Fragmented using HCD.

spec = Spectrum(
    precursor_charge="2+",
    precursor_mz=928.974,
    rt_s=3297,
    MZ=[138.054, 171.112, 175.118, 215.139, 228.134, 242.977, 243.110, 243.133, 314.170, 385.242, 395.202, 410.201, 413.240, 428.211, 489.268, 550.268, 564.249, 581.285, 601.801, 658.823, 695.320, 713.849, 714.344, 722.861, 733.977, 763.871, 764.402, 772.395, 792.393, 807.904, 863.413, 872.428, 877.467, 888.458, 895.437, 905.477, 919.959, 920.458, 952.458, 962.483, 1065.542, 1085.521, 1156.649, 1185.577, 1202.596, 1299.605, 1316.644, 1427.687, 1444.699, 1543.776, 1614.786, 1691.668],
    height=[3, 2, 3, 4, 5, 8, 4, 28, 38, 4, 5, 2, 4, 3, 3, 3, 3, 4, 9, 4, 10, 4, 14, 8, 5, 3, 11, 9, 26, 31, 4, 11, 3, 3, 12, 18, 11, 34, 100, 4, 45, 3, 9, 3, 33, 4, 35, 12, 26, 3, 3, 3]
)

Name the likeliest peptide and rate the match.
* IEAVQNHIGSLNWGYR, probability 0.99

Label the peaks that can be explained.
m/z 171.11: internal AV
m/z 175.12: y1
m/z 215.14: a2
m/z 228.13: internal VQ
m/z 243.13: b2
m/z 314.17: b3
m/z 385.24: a4
m/z 395.20: y3
m/z 413.24: b4
m/z 428.21: internal EAVQ
m/z 564.25: y4-NH3
m/z 581.29: y4
m/z 601.80: y10++
m/z 658.82: y11++
m/z 695.32: y5
m/z 713.85: y12-H2O++
m/z 714.34: y12-NH3++
m/z 722.86: y12++
m/z 763.87: y13-NH3++
m/z 764.40: a7
m/z 772.40: y13++
m/z 792.39: b7
m/z 807.90: y14++
m/z 863.41: y15-H2O++
m/z 872.43: y15++
m/z 888.46: b8-NH3
m/z 895.44: y7
m/z 905.48: b8
m/z 919.96: precursor-H2O++
m/z 920.46: precursor-NH3++
m/z 952.46: y8
m/z 1065.54: y9
m/z 1185.58: y10-NH3
m/z 1202.60: y10
m/z 1299.61: y11-NH3
m/z 1316.64: y11
m/z 1427.69: y12-NH3
m/z 1444.70: y12
m/z 1543.78: y13
m/z 1614.79: y14

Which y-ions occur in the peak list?
y1, y3, y4, y5, y7, y8, y9, y10, y11, y12, y13, y14 and y15.